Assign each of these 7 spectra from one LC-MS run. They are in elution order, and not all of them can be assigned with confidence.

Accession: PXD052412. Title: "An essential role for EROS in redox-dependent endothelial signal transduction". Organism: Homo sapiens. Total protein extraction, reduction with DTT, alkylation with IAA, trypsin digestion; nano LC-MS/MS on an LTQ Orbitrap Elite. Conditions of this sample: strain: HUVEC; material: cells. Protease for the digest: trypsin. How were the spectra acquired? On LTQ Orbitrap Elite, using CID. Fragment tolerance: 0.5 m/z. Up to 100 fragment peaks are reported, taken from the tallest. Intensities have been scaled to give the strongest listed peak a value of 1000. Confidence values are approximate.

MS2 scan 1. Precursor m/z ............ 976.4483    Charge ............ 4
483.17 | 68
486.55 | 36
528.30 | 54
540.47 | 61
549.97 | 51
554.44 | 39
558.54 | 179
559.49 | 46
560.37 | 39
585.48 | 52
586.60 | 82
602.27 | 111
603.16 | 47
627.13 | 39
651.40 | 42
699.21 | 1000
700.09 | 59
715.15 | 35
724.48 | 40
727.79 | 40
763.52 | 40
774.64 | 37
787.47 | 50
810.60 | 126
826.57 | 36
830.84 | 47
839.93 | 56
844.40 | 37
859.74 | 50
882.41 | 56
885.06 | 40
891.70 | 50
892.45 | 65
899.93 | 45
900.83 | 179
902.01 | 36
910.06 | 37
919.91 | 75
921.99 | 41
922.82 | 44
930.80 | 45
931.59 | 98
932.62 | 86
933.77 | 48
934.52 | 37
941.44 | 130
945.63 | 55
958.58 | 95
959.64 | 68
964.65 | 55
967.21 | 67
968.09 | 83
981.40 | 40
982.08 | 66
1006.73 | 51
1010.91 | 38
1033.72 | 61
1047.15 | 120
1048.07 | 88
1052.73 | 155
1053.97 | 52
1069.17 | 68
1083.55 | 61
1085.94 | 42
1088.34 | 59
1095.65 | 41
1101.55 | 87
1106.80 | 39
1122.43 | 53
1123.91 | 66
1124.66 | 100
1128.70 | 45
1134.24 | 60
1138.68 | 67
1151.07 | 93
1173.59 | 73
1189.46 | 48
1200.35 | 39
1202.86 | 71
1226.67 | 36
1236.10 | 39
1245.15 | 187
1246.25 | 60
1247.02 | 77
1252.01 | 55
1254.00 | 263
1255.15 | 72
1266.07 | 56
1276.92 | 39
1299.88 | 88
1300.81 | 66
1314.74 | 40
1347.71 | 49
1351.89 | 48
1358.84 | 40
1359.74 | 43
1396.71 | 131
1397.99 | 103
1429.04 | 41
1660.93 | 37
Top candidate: AAEAAASAYYNPGNPHNVYMPTSQ(+0.98)PPPPPYYPPEDK
Assignment confidence: weak, 45%
Alternatives: AAEAAASAYYNPGNPHN(+0.98)VYMPTSQPPPPPYYPPEDK, very weak, 15%; AAEAAASAYYNPGN(+0.98)PHNVYMPTSQPPPPPYYPPEDK, very weak, 5%; AAEAAASAYYNPGNPHNVYMPTSQPPPPPYYPPEDK as its M+1 isotope, very weak, 5%; anything else, very weak, 30%
Assigned peaks under the best match:
602.27,y10++
1299.88,y11
1396.71,y12
699.21,y12++
1083.55,b11
899.93,b18++
1047.15,b20++
1254.00,b24++
1245.15,b24-H2O++
941.44,a10
1300.81,y11 iso1

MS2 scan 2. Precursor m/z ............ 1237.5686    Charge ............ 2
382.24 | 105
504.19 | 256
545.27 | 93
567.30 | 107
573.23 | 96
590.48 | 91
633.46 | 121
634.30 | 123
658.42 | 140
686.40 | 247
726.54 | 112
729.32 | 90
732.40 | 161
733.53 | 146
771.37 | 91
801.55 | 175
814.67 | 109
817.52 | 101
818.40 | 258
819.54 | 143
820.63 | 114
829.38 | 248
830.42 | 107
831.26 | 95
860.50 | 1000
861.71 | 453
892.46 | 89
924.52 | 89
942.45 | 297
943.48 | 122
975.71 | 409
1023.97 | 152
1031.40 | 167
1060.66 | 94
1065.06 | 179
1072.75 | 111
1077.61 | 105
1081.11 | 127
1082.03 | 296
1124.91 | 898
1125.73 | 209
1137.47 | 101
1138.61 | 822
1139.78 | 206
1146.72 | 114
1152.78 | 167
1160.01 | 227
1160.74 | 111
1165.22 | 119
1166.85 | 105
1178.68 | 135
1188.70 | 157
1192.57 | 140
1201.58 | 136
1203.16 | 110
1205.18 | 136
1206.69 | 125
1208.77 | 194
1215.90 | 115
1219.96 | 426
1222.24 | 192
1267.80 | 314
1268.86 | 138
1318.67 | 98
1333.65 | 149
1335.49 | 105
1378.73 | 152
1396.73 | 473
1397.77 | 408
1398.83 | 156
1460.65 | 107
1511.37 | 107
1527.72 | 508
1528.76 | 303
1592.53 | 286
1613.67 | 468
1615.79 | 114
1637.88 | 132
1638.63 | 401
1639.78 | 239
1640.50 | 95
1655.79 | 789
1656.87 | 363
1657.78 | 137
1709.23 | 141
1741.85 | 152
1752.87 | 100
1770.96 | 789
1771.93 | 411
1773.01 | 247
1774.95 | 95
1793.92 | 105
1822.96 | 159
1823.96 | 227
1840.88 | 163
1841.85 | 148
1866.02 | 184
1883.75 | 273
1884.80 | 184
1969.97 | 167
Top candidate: GPASNYLDQMEEYDKVEEISR as its M+1 isotope
Assignment confidence: very strong, 99%
PTMs: none
Intensity explained: 54%
Backbone bonds with an ion: 17 of 20
Protein match: Hedgehog-interacting protein (HHIP, Q96QV1)
Species: Homo sapiens
Assigned peaks:
504.19,y4
633.46,y5
732.40,y6
860.50,y7
975.71,y8
1138.61,y9
1267.80,y10
634.30,y10++
1396.73,y11
1527.72,y12
1655.79,y13
1770.96,y14
942.45,y15++
1023.97,y16++
1081.11,y17++
1124.91,y18++
1160.01,y19++
1208.77,y20++
818.40,b8
1077.61,b10
1206.69,b11
1335.49,b12
1613.67,b14
1741.85,b15
1840.88,b16
1969.97,b17
573.23,b6-NH3
686.40,b7-NH3
819.54,b8 iso1
1139.78,y9 iso1
1268.86,y10 iso1
1397.77,y11 iso1
1528.76,y12 iso1
1656.87,y13 iso1
1771.93,y14 iso1
1841.85,b16 iso1

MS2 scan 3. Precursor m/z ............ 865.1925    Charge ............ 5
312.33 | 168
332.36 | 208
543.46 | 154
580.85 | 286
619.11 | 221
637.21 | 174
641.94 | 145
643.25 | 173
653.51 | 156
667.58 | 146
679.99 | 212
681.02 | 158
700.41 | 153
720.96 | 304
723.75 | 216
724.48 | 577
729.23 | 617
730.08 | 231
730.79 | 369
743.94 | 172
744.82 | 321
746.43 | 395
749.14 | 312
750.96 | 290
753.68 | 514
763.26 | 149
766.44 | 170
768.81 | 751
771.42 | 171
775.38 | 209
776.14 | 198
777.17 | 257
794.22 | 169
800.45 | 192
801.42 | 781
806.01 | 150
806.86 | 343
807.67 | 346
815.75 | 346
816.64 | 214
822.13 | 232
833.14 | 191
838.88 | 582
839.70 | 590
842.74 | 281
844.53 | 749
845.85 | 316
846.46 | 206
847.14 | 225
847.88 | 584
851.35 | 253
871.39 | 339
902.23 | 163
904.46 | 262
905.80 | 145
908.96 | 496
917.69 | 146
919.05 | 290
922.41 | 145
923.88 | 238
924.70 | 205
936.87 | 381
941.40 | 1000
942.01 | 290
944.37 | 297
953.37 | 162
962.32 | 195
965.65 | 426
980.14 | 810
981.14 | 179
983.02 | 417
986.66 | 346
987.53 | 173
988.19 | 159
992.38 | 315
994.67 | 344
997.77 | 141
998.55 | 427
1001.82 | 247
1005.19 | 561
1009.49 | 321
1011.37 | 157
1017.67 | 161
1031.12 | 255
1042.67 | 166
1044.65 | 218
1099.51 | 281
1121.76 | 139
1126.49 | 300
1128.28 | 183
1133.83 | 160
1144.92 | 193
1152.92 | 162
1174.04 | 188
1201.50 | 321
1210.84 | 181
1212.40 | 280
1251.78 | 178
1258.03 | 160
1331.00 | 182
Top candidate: SSISSVLKDPDSNPYSLLDNTESDQTADTDASESHHSTNR as its M+1 isotope
Assignment confidence: weak, 40%
Alternatives: SSISSVLKDPDSNPYSLLDNTESDQTADTDASESHHSTN(+0.98)R, very weak, 25%; anything else, very weak, 35%
A deamidated peptide is hard to tell from a heavier isotope of the unmodified one.
Assigned peaks under the best match:
980.14,y18++
1044.65,y19++
806.86,y22+++
844.53,y23+++
965.65,y26+++
839.70,b16++

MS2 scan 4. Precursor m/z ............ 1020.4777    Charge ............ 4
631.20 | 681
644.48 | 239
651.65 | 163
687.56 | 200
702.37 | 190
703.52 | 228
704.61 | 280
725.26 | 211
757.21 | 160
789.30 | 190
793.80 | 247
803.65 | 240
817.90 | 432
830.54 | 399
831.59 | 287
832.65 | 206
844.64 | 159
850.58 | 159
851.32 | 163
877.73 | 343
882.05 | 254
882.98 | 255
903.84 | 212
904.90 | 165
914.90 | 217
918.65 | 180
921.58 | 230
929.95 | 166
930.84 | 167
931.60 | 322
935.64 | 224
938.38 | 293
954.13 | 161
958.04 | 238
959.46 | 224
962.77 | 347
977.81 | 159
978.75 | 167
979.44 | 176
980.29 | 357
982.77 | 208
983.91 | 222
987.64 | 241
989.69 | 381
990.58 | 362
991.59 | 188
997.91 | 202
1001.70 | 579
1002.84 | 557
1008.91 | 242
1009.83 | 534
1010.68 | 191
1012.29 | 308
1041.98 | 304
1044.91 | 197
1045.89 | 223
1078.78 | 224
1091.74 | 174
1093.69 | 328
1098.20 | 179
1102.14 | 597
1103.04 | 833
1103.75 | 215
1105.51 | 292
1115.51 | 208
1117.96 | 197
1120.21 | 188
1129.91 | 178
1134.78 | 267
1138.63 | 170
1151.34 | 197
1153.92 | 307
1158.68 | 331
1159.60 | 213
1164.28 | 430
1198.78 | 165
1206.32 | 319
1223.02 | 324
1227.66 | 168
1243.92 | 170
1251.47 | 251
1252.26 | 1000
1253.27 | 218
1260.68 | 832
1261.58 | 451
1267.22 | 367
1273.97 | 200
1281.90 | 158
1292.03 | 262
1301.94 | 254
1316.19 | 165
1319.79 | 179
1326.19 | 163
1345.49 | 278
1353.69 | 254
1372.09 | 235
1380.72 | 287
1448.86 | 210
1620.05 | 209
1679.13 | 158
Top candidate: EQDGFTGKEEVVEQGELNATEEVWIPGEGHPESPEPK as its M+1 isotope
Assignment confidence: weak, 60%
Alternatives: EQDGFTGKEEVVEQ(+0.98)GELNATEEVWIPGEGHPESPEPK, very weak, 10%; anything else, very weak, 30%
A deamidated peptide is hard to tell from a heavier isotope of the unmodified one.
Assigned peaks under the best match:
1260.68,y12
687.56,y13++
1009.83,y18++
1044.91,y19++
1102.14,y20++
1158.68,y21++
1223.02,y22++
877.73,y24+++
1319.79,b12
882.05,b16++
1261.58,y12 iso1

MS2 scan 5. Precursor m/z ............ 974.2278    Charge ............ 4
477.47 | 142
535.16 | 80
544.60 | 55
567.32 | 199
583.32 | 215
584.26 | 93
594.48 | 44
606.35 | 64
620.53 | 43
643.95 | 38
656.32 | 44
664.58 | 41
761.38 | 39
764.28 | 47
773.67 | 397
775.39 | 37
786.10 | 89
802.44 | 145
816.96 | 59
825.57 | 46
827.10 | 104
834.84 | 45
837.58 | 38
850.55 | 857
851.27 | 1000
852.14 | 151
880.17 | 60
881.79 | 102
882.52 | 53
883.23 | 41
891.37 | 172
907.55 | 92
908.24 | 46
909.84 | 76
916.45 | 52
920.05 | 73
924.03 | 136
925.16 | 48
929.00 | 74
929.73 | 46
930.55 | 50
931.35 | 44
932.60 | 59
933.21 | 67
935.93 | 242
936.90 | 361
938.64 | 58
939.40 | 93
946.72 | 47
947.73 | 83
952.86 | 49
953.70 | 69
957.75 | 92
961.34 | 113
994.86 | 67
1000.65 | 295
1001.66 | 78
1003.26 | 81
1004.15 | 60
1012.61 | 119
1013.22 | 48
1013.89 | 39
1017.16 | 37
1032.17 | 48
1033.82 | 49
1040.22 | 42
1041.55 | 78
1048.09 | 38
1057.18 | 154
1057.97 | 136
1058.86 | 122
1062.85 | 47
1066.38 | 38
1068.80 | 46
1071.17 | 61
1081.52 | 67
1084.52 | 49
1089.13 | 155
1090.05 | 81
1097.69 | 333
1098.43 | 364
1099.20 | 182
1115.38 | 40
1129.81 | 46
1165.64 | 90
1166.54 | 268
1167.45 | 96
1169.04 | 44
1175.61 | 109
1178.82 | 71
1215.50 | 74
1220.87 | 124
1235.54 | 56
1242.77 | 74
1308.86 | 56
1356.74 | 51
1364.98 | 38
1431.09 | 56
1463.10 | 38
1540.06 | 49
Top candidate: SEGTFGIHVAENPSIQLLEGNPGPPADPDGGPRPQADR as its M+1 isotope
Assignment confidence: moderate, 75%
Alternatives: SEGTFGIHVAEN(+0.98)PSIQLLEGNPGPPADPDGGPRPQADR, very weak, 5%; SEGTFGIHVAENPSIQ(+0.98)LLEGNPGPPADPDGGPRPQADR, very weak, 5%
Protein match: Mitochondrial antiviral-signaling protein (MAVS, Q7Z434)
Species: Homo sapiens
Assigned peaks under the best match:
477.47,y9++
1165.64,y11
583.32,y11++
773.67,y15++
850.55,y17++
907.55,y18++
935.93,y19++
1000.65,y20++
1057.18,y21++
891.37,b17++
947.73,b18++
1097.69,b21++
1003.26,b19-H2O++

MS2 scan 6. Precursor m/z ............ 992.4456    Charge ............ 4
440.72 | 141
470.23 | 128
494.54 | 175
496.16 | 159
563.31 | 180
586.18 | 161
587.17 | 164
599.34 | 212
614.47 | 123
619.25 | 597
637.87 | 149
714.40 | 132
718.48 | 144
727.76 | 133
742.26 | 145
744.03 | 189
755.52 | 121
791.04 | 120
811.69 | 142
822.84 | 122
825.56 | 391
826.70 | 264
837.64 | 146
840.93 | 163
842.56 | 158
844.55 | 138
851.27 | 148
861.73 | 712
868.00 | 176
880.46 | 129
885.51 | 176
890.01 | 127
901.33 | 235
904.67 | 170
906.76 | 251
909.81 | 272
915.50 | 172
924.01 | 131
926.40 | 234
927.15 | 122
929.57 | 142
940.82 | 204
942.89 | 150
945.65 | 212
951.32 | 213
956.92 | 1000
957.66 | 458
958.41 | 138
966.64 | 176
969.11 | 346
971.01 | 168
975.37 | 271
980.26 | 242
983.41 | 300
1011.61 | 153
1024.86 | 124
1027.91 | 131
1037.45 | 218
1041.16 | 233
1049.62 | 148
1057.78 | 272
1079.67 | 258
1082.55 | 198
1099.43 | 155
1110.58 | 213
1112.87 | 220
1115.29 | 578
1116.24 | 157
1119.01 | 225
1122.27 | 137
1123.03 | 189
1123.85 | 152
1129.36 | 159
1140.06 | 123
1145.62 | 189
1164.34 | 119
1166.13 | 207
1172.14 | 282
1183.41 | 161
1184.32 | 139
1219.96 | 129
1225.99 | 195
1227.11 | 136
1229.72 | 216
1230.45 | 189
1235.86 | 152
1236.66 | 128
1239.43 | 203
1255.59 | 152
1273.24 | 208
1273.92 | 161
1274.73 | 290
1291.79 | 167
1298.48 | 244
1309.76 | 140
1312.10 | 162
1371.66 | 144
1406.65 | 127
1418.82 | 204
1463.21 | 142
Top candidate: GSMYM(+15.99)QQQ(+0.98)QPLLSTQDFNMAADIDPQNADVYHHR
Assignment confidence: very weak, 20%
Alternatives: GSM(+15.99)YMQQQ(+0.98)QPLLSTQDFNMAADIDPQNADVYHHR, very weak, 15%; GSM(+15.99)YMQQ(+0.98)QQPLLSTQDFNMAADIDPQNADVYHHR, very weak, 10%; GSM(+15.99)YMQQQQ(+0.98)PLLSTQDFNMAADIDPQNADVYHHR, very weak, 10%; anything else, weak, 45%
Same sequence; the site is what is uncertain.
Assigned peaks under the best match:
1011.61,y8
619.25,y10++
861.73,y15++
1115.29,y19++
1229.72,y21++
1273.24,y22++
956.92,y25+++
586.18,b5
714.40,b6
1099.43,b9
1057.78,y18++ or b18++

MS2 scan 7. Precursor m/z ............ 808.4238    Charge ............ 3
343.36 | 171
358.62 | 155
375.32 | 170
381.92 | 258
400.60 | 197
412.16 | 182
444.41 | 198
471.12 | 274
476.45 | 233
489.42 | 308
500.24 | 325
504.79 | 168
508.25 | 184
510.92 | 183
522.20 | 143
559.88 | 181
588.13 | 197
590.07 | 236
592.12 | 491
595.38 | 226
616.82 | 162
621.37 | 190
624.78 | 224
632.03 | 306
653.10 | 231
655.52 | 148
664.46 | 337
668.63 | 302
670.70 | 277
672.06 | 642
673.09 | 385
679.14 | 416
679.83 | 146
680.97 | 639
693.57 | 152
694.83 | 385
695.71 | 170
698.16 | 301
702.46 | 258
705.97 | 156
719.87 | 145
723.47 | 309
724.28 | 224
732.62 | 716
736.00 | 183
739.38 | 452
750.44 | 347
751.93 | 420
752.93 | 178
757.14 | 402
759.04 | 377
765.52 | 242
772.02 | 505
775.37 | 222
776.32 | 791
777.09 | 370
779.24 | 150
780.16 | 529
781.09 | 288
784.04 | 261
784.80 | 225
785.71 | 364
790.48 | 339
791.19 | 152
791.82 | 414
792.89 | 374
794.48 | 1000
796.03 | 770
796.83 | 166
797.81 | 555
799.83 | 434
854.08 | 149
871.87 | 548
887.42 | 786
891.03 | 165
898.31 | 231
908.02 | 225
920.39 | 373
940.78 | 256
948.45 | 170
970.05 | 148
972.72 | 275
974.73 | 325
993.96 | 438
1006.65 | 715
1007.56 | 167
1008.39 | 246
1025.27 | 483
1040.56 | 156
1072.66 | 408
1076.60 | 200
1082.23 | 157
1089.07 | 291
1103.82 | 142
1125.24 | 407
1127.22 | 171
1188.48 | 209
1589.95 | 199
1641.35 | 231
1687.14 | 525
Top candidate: no peptide assigned